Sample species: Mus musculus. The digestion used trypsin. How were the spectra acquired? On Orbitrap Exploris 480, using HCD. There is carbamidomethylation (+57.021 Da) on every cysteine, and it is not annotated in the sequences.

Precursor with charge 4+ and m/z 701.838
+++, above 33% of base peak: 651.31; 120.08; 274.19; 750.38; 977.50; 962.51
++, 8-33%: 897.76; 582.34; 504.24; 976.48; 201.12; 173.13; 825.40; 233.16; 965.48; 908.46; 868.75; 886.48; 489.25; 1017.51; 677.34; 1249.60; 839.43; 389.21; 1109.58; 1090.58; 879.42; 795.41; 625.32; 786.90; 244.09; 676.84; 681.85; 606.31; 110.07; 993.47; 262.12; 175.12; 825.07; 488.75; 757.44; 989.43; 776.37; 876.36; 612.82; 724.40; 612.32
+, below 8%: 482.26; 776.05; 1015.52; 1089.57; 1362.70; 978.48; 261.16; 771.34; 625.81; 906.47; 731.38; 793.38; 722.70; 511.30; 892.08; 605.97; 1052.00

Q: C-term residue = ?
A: Arginine (R).

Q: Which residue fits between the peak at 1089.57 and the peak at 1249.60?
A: The step is 160.03; cysteine (C) with carbamidomethylation has residue mass 160.03 and matches it.

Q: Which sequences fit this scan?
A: ISMFCHVNPEQVICIHDVSSIYR [confident]

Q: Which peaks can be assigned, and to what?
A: 120.08 = Imm-F, 897.76 = y22³⁺, 976.48 = y8, 201.12 = b2, 173.13 = a2, 825.40 = y20³⁺ isotope, 965.48 = y16²⁺, 908.46 = y15²⁺, 868.75 = y21³⁺, 1249.60 = y10, 839.43 = y7, 795.41 = y13²⁺, 786.90 = y13-NH3²⁺, 681.85 = y11²⁺, 606.31 = y15³⁺ isotope, 110.07 = Imm-H, 175.12 = y1, 825.07 = y20³⁺, 488.75 = y8²⁺, 989.43 = b8, 724.40 = y6, 1089.57 = y9, 1362.70 = y11, 731.38 = y12²⁺, 722.70 = y18³⁺, 605.97 = y15³⁺